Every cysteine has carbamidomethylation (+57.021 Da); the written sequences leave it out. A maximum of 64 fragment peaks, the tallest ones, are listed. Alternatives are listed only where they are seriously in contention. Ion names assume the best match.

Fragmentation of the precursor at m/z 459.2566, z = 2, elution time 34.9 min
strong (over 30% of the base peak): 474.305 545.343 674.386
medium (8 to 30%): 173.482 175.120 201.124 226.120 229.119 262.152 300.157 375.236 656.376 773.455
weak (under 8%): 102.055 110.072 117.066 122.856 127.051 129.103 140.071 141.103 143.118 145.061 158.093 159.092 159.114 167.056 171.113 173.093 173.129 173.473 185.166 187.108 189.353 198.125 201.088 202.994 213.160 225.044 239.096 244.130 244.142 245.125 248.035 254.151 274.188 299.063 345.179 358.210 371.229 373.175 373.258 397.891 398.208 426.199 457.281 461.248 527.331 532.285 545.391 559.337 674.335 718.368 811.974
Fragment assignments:
175.120	y1
262.152	y2
375.236	y3
474.305	y4
545.343	y5
674.386	y6
773.455	y7
145.061	b2
244.130	b3
373.175	b4
158.093	y1-NH3
244.142	y2-H2O
245.125	y2-NH3
358.210	y3-NH3
457.281	y4-NH3
527.331	y5-H2O
656.376	y6-H2O
127.051	b2-H2O
226.120	b3-H2O
426.199	b5-H2O
117.066	a2
345.179	a4
143.118	internal AV-CO
159.114	internal SV-CO
171.113	internal AV
173.093	internal EA-CO
173.129	internal LS-CO
185.166	internal VL-CO
187.108	internal SV
201.088	internal EA
201.124	internal LS
213.160	internal VL
229.119	internal VE
300.157	internal VEA
371.229	internal AVLS
102.055	E immonium
Leading candidate: GSVEAVLSR
Assignment confidence: firm
Modifications: none | Elemental formula: C38H68N12O14 | Matched intensity: 84% | Bonds covered: 7 of 8 | Species: Nitratidesulfovibrio vulgaris | Stretches of unproven order: G1-S2

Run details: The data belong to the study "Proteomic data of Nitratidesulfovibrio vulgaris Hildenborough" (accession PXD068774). This sample is of Nitratidesulfovibrio vulgaris str. Hildenborough origin. Recorded for this sample: strain: Hildenborough DSM 644; material: whole cell pellet; treatment: no sulfamethoxazole; dose: 0 µM; medium: hydrogen, acetate, sulfate; time: day 31, late stationary phase; extract: tryptic digest of crude extract. Digestion of the proteins employed trypsin. Acquisition: HCD on Orbitrap Fusion.